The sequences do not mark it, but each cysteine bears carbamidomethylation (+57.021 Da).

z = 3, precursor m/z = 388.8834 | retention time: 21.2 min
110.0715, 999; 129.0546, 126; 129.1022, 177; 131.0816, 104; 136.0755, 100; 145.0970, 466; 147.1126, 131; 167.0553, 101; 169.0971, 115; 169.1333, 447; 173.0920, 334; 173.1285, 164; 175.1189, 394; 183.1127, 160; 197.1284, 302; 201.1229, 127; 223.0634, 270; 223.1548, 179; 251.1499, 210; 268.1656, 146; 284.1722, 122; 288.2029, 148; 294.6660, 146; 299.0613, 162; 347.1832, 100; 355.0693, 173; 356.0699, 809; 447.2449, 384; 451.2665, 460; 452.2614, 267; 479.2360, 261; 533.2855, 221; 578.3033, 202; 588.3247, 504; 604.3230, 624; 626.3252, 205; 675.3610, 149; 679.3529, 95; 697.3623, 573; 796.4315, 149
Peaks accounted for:
* 110.0715 = imm. H
* 129.1022 = y1-H2O
* 147.1126 = y1
* 173.1285 = a2
* 183.1127 = b2-H2O
* 201.1229 = b2
* 268.1656 = int APV
* 284.1722 = y2
* 447.2449 = y9²⁺
* 452.2614 = y4
* 626.3252 = y6
* 679.3529 = y7-H2O
* 697.3623 = y7
* 796.4315 = y8
Rank 1: LSAPVASSPAHK
Chance of being right: 99%
Mods: none; Formula: C51H85N15O16; Bond coverage: 8 of 11; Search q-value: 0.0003; Protein: Voltage-dependent ion-selective channel (A0A0F7SW09)
Likely also present: HLNNVHYLR (3+), giving y1 175.1189, b2 251.1499, y2 288.2029, y3 451.2665, b4 479.2360, b5 578.3033, y4 588.3247

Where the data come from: Sample: Phaffia rhodozyma. Sample details: strain: CBS 6938; material: cells; time: 12 h culture; extract: K-ε-GG ubiquitin remnant peptide enrichment. The proteins underwent trypsin digestion. MS instrument: Q Exactive HF-X | fragmentation: HCD.